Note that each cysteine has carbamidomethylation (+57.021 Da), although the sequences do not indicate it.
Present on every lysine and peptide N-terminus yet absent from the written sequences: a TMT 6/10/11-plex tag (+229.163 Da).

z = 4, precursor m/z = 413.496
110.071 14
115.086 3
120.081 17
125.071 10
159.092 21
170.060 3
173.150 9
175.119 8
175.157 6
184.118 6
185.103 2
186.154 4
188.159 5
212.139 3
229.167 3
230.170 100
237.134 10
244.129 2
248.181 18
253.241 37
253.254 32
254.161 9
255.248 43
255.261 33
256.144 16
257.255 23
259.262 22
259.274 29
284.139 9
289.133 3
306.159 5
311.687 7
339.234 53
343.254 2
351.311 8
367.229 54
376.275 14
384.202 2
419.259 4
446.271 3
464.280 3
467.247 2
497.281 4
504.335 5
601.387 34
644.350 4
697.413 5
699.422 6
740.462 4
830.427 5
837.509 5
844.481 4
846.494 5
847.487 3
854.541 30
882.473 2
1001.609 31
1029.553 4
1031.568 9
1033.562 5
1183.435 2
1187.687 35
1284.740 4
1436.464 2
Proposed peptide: HPWFPRPQK 90%
Theoretical neutral mass: 1649.9560 Da | Bond coverage: 7 of 8 | Source protein: Large ribosomal subunit protein mL42 (MGAL_10B035489, A0A8B6HHN6) | Protein positions: 118-126 | Organism: Mytilus galloprovincialis | Residues whose order the peaks leave open: P5-R6
Explained peaks: 230.170 = tag ion | 367.229 = b1 | 339.234 = a1 | 1187.687 = y7 | 601.387 = y3 | 1001.609 = y6 | 854.541 = y5 | 159.092 = W immonium | 120.081 = F immonium | 110.071 = H immonium | 376.275 = y1 | 184.118 = b1^2 | 504.335 = y2 | 1033.562 = b6-NH3 | 837.509 = y5-NH3 | 1284.740 = y8 | 419.259 = y5-NH3^2 | 740.462 = y4-NH3 | 464.280 = b2 | 446.271 = b2-H2O

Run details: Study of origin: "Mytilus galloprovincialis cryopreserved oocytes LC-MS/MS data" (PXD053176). Sample organism: Mytilus galloprovincialis. The sample: material: oocytes; multiplexed conditions: seawater control, DMSO 1.5 M, ethylene glycol 1.5 M, each cryoprotectant with flash freezing or monitored slow freezing; fraction: 8. The protease here was trypsin. Data were collected on LTQ Orbitrap Elite.